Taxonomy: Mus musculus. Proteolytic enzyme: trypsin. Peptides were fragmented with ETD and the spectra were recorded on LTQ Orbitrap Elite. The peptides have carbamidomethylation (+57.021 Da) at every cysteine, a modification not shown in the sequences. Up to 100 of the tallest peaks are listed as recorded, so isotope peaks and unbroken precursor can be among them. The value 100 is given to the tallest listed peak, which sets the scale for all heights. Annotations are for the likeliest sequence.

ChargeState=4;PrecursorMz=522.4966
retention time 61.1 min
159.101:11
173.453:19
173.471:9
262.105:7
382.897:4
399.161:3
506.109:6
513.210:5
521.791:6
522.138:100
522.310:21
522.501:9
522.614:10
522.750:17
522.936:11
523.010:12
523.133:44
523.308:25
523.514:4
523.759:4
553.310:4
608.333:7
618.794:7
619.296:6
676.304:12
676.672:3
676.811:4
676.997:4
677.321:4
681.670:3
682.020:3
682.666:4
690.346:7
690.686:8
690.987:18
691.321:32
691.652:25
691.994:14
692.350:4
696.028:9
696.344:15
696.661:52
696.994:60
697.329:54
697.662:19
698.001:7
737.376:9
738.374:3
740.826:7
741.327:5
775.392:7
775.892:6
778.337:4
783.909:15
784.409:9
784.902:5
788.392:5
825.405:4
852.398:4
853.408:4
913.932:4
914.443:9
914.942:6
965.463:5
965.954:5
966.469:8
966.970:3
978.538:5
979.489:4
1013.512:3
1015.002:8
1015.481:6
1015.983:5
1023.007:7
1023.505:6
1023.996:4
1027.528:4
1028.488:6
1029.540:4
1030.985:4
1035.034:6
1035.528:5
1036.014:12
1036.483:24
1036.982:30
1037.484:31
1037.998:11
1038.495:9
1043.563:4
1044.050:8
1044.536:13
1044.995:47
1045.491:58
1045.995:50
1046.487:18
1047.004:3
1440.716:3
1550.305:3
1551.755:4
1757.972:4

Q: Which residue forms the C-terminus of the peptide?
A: R, that is, arginine.

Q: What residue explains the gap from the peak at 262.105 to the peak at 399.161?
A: The residue matching the gap of 137.056 is histidine (H), residue mass 137.059.

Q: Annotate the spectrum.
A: y5 (553.310), z1 +R (159.101), z6 (608.333), z7 +E (737.376), z8 +D (852.398), z14^2 (788.392), z17^2 +HGG (913.932), c2 +DE (262.105), c3 +H (399.161), c5 +GG (513.210), c7 +HQ (778.337), c11^2 (618.794), c12^2 +D (676.304), c13^2 +E (740.826), c18^2 (965.463), z8+1 (853.408), precursor^4 (522.501), precursor^4 13C (522.750), c11^2 13C (619.296), c12^2 13C (676.811), z7 13C (738.374), c13^2 13C (741.327)

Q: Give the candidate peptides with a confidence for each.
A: DEHGGHQFLTPDEAPSPPR, 99%

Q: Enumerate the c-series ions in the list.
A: c2, c3, c5, c7, c11, c12, c13 and c18.

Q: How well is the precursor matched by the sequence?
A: Theory gives m/z 522.4949; the error is then +3.3 ppm.